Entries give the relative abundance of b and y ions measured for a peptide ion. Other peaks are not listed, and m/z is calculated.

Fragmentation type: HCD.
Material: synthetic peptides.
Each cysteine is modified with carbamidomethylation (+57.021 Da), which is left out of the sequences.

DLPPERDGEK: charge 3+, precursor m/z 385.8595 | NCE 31
mz:147.113 int:31 y1
mz:229.118 int:10 b2
mz:333.177 int:9 y3
mz:415.704 int:62 y7 2+
mz:464.230 int:40 y8 2+
mz:604.305 int:3 y5
mz:733.348 int:9 y6
mz:830.400 int:100 y7

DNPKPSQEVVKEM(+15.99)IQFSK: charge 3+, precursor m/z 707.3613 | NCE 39
mz:147.113 int:100 y1
mz:230.077 int:81 b2
mz:234.145 int:82 y2
mz:327.130 int:16 b3
mz:381.213 int:57 y3
mz:455.225 int:10 b4
mz:509.272 int:29 y4
mz:622.356 int:22 y5
mz:833.429 int:13 y14 2+
mz:896.411 int:22 b8
mz:898.434 int:17 y7
mz:1026.529 int:15 y8
mz:1125.597 int:16 y9

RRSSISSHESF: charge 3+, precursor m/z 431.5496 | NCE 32
mz:166.086 int:52 y1
mz:253.118 int:26 y2
mz:344.198 int:3 b6 2+
mz:387.714 int:37 b7 2+
mz:456.244 int:100 b8 2+
mz:520.765 int:20 b9 2+
mz:564.281 int:9 b10 2+
mz:774.422 int:7 b7

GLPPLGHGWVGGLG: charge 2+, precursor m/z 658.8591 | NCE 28
mz:171.113 int:7 b2
mz:189.123 int:8 y2
mz:246.145 int:3 y3
mz:268.166 int:2 b3
mz:303.166 int:6 y4
mz:365.218 int:1 b4
mz:402.235 int:3 y5
mz:478.302 int:1 b5
mz:525.280 int:2 y11 2+
mz:535.324 int:1 b6
mz:536.290 int:19 b11 2+
mz:564.801 int:11 b12 2+
mz:573.806 int:100 y12 2+
mz:588.314 int:1 y6
mz:621.343 int:2 b13 2+
mz:645.336 int:1 y7
mz:672.383 int:1 b7
mz:729.404 int:1 b8
mz:782.394 int:1 y8
mz:839.416 int:1 y9
mz:915.484 int:2 b9
mz:952.500 int:1 y10
mz:1014.552 int:5 b10
mz:1049.553 int:10 y11
mz:1071.573 int:2 b11
mz:1128.595 int:5 b12
mz:1146.605 int:9 y12

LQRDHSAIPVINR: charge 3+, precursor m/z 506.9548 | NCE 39
mz:175.119 int:17 y1
mz:242.150 int:2 b2
mz:257.143 int:1 b4 2+
mz:289.162 int:5 y2
mz:299.687 int:14 y5 2+
mz:325.672 int:25 b5 2+
mz:369.188 int:47 b6 2+
mz:398.251 int:2 b3
mz:402.246 int:25 y3
mz:404.707 int:26 b7 2+
mz:461.249 int:2 b8 2+
mz:501.314 int:20 y4
mz:513.278 int:9 b4
mz:598.367 int:100 y5
mz:639.357 int:1 y11 2+
mz:650.337 int:6 b5
mz:703.387 int:1 y12 2+
mz:711.451 int:5 y6
mz:737.369 int:3 b6
mz:782.488 int:3 y7
mz:808.406 int:13 b7
mz:869.520 int:2 y8
mz:921.490 int:3 b8

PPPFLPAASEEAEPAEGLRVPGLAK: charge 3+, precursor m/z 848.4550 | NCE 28
mz:147.113 int:16 y1
mz:195.113 int:21 b2
mz:218.150 int:13 y2
mz:439.234 int:12 b4
mz:455.795 int:11 y9 2+
mz:485.308 int:22 y5
mz:552.318 int:51 b5
mz:584.377 int:3 y6
mz:604.362 int:75 y12 2+
mz:668.883 int:6 y13 2+
mz:704.401 int:8 y14 2+
mz:720.408 int:7 b7
mz:768.923 int:4 y15 2+
mz:791.445 int:12 b8
mz:833.444 int:7 y16 2+
mz:876.960 int:6 y17 2+
mz:878.477 int:6 b9
mz:910.583 int:10 y9
mz:980.494 int:10 b19 2+
mz:996.523 int:100 y20 2+
mz:1007.520 int:9 b10
mz:1030.028 int:11 b20 2+
mz:1053.066 int:14 y21 2+
mz:1126.600 int:5 y22 2+
mz:1136.562 int:13 b11
mz:1163.608 int:5 b23 2+
mz:1175.126 int:47 y23 2+
mz:1199.126 int:11 b24 2+
mz:1207.716 int:38 y12
mz:1223.652 int:7 y24 2+
mz:1336.642 int:20 b13

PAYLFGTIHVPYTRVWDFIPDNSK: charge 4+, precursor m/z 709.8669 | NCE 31
mz:147.113 int:9 y1
mz:169.097 int:50 b2
mz:234.145 int:9 y2
mz:280.637 int:1 y5 2+
mz:332.160 int:32 b3
mz:348.188 int:23 y3
mz:445.245 int:12 b4
mz:463.215 int:2 y4
mz:500.766 int:68 b9 2+
mz:539.624 int:1 b14 3+
mz:550.300 int:15 b10 2+
mz:560.267 int:57 y5
mz:561.267 int:15 y9 2+
mz:579.958 int:3 y14 3+
mz:592.313 int:4 b5
mz:649.334 int:3 b6
mz:658.667 int:8 y16 3+
mz:673.016 int:2 b17 3+
mz:673.352 int:6 y6
mz:680.358 int:1 b12 2+
mz:688.852 int:1 y11 2+
mz:696.362 int:2 y17 3+
mz:722.039 int:2 b18 3+
mz:730.044 int:1 y18 3+
mz:739.375 int:2 y12 2+
mz:749.052 int:6 y19 3+
mz:750.382 int:7 b7
mz:792.084 int:2 b20 3+
mz:798.074 int:16 y20 3+
mz:820.420 int:10 y7
mz:820.907 int:2 y13 2+
mz:830.427 int:3 b21 3+
mz:835.769 int:14 y21 3+
mz:863.466 int:6 b8
mz:869.433 int:100 y14 2+
mz:890.123 int:20 y22 3+
mz:913.802 int:12 y23 3+
mz:918.968 int:16 y15 2+
mz:935.447 int:3 y8
mz:951.507 int:1 b16 2+
mz:987.497 int:11 y16 2+
mz:1000.525 int:4 b9
mz:1009.020 int:2 b17 2+
mz:1044.039 int:3 y17 2+
mz:1082.554 int:3 b18 2+
mz:1099.594 int:2 b10
mz:1121.526 int:1 y9
mz:1123.074 int:5 y19 2+
mz:1139.096 int:2 b19 2+
mz:1196.608 int:5 y20 2+
mz:1737.859 int:2 y14

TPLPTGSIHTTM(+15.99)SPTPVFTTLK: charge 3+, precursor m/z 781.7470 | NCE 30
mz:147.113 int:11 y1
mz:199.108 int:57 b2
mz:260.197 int:4 y2
mz:312.192 int:40 b3
mz:361.245 int:4 y3
mz:462.292 int:7 y4
mz:609.361 int:10 y5
mz:670.829 int:3 b13 2+
mz:769.880 int:4 b15 2+
mz:788.906 int:11 y14 2+
mz:805.482 int:21 y7
mz:917.474 int:8 y17 2+
mz:967.998 int:7 y18 2+
mz:1003.582 int:22 y9
mz:1016.525 int:100 y19 2+
mz:1073.067 int:13 y20 2+
mz:1090.614 int:15 y10
mz:1237.650 int:5 y11
mz:1338.697 int:8 y12

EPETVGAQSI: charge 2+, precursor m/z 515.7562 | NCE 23
mz:132.102 int:39 y1
mz:219.134 int:100 y2
mz:347.193 int:10 y3
mz:475.251 int:16 y5
mz:556.261 int:5 b5
mz:574.320 int:4 y6
mz:613.283 int:7 b6
mz:684.320 int:20 b7
mz:812.378 int:68 b8
mz:899.411 int:38 b9

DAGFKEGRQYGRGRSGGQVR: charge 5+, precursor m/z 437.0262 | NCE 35
mz:175.119 int:100 y1
mz:187.071 int:83 b2
mz:244.093 int:23 b3
mz:274.187 int:26 y2
mz:343.860 int:4 y10 3+
mz:398.215 int:14 y11 3+
mz:408.725 int:21 y8 2+
mz:431.214 int:6 b8 2+
mz:440.901 int:19 y12 3+
mz:459.267 int:5 y4
mz:511.942 int:43 y14 3+
mz:516.289 int:11 y5
mz:554.956 int:47 y15 3+
mz:555.945 int:11 b15 3+
mz:574.952 int:21 b16 3+
mz:597.654 int:47 y16 3+
mz:603.321 int:13 y6
mz:646.677 int:7 y17 3+

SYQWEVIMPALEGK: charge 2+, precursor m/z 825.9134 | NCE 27
mz:147.113 int:2 y1
mz:204.134 int:14 y2
mz:251.103 int:24 b2
mz:333.177 int:11 y3
mz:379.161 int:51 b3
mz:446.261 int:9 y4
mz:517.298 int:3 y5
mz:565.241 int:19 b4
mz:614.351 int:100 y6
mz:636.836 int:1 y11 2+
mz:694.283 int:19 b5
mz:700.866 int:5 y12 2+
mz:745.391 int:74 y7
mz:793.352 int:19 b6
mz:858.475 int:83 y8
mz:906.436 int:10 b7
mz:957.544 int:63 y9
mz:1037.476 int:4 b8
mz:1086.586 int:60 y10
mz:1134.529 int:1 b9
mz:1272.666 int:60 y11
mz:1400.724 int:3 y12

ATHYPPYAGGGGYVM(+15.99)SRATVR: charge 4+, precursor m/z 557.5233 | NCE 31
mz:173.092 int:2 b2
mz:175.119 int:14 y1
mz:285.637 int:13 b5 2+
mz:310.151 int:10 b3
mz:334.164 int:24 b6 2+
mz:345.206 int:2 y6 2+
mz:366.862 int:5 y9 3+
mz:385.869 int:2 y10 3+
mz:404.877 int:3 y11 3+
mz:415.695 int:6 b7 2+
mz:418.724 int:9 y7 2+
mz:423.884 int:2 y12 3+
mz:451.214 int:4 b8 2+
mz:468.258 int:27 y8 2+
mz:473.214 int:20 b4
mz:479.725 int:3 b9 2+
mz:549.790 int:15 y9 2+
mz:570.267 int:19 b5
mz:578.301 int:20 y10 2+
mz:606.811 int:28 y11 2+
mz:635.322 int:35 y12 2+
mz:663.833 int:100 y13 2+
mz:699.351 int:46 y14 2+
mz:780.883 int:7 y15 2+
mz:830.383 int:19 b7
mz:901.420 int:6 b8
mz:958.442 int:2 b9

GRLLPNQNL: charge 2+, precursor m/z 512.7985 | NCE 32
mz:132.102 int:9 y1
mz:214.130 int:5 b2
mz:246.145 int:9 y2
mz:269.179 int:9 b5 2+
mz:326.200 int:11 b6 2+
mz:327.214 int:8 b3
mz:390.230 int:11 b7 2+
mz:440.298 int:100 b4
mz:447.251 int:3 b8 2+
mz:537.351 int:3 b5
mz:585.299 int:10 y5
mz:651.394 int:35 b6
mz:779.452 int:27 b7
mz:893.495 int:11 b8